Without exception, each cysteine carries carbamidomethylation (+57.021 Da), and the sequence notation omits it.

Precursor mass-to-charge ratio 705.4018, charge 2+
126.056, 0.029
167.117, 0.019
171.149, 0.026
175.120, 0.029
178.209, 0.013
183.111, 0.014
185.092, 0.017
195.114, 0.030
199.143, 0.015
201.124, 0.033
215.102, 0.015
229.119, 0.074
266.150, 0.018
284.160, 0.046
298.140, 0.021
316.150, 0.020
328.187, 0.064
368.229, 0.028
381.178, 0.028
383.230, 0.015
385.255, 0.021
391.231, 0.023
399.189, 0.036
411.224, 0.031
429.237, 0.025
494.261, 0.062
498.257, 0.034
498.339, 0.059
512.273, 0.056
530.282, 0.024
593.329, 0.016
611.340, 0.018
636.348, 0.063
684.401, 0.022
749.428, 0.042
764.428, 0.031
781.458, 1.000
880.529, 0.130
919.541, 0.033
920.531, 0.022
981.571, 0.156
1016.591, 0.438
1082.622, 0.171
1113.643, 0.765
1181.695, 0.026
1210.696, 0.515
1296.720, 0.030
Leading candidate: IDVTTVPGELPIR (99%)
Modified residues: none
Chemical formula: C63H108N16O20
Calculated mass: 1408.7926 Da
Mass error: -2.5 ppm
Bond coverage: 10 of 12
Measured neutral mass: 1408.789 Da
Peak annotations:
* 781.458 = y7
* 1082.622 = y10
* 981.571 = y9
* 880.529 = y8
* 229.119 = b2
* 328.187 = b3
* 494.261 = int PGELP
* 498.339 = y4
* 512.273 = b5-H2O
* 201.124 = a2
* 764.428 = y7-NH3
* 411.224 = b4-H2O
* 1296.720 = y12
* 175.120 = y1
* 368.229 = y3-NH3
* 1181.695 = y11
* 429.237 = b4
* 530.282 = b5
* 391.231 = y7(2+)
* 684.401 = y6
* 298.140 = int DVT-H2O
* 385.255 = y3
* 316.150 = int DVT
* 611.340 = b6-H2O
* 215.102 = int DV

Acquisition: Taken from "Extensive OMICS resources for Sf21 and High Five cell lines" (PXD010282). Species listed for the study: Spodoptera frugiperda and Trichoplusia ni. Cell pellets lysed by sonication in RapiGest, reduced/alkylated, TCA precipitated, LysC/trypsin digested, HLB desalted, offline high-pH RP fractionation into 10 pooled fractions; nanoLC-MS/MS DDA HCD on Orbitrap Fusion Lumos. Conditions of this sample: strain: High Five; material: cells; extract: tryptic peptides, high pH reversed-phase prefractionated; method: MaxQuant Andromeda peak list, HCD FTMS. The protein sample was treated with trypsin for digestion. Fragment peaks have been charge-reduced to 1+ wherever their charge could be determined.